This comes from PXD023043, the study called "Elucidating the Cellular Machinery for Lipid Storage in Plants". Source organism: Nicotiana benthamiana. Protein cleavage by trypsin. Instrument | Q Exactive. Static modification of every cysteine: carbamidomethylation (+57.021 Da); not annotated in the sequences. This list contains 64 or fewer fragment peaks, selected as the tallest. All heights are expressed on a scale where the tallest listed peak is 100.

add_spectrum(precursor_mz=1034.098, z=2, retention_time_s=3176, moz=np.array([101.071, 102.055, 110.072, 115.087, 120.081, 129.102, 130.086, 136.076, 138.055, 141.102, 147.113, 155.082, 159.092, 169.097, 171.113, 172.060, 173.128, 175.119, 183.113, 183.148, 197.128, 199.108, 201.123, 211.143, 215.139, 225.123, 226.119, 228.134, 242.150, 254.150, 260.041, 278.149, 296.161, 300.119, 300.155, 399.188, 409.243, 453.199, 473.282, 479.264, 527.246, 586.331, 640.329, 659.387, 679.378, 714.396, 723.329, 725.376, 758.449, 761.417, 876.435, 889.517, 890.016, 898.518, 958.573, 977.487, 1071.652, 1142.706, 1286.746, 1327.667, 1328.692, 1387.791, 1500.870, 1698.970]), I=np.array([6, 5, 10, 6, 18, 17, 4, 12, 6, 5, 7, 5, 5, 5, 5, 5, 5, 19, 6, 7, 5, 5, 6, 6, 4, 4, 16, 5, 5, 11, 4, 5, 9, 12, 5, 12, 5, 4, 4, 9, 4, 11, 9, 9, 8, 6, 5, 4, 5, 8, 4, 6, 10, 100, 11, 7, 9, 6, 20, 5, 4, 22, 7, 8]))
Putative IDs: {"LSAPPTLTGSAISLVSVVQAR": "99%"}
Mods: none; Cleavages seen: 13 of 20; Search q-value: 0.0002; Order not shown by the fragments: L1-S2, P5-T6, G9-S10, S13-L14, S16-V17, V18-A20
Peak annotations: y18++ (898.518), y14 (1387.791), y13 (1286.746), y1 (175.119), y9 (958.573), b3-H2O (254.150), y18-NH3++ (890.016), internal PPT (296.161), y10 (1071.652), y6 (659.387), y17 (1698.970), y15 (1500.870), y11 (1142.706), b2-H2O (183.113), b2 (201.123), y18-H2O++ (889.517), imm. Q (101.071), y7 (758.449), internal PT-CO (171.113), internal PPTL (409.243), a2 (173.128), internal TL-H2O (197.128), internal AP (169.097), internal AP-CO (141.102), internal VQ (228.134), internal PPT-H2O (278.149), internal PT (199.108), y4 (473.282), internal TL (215.139)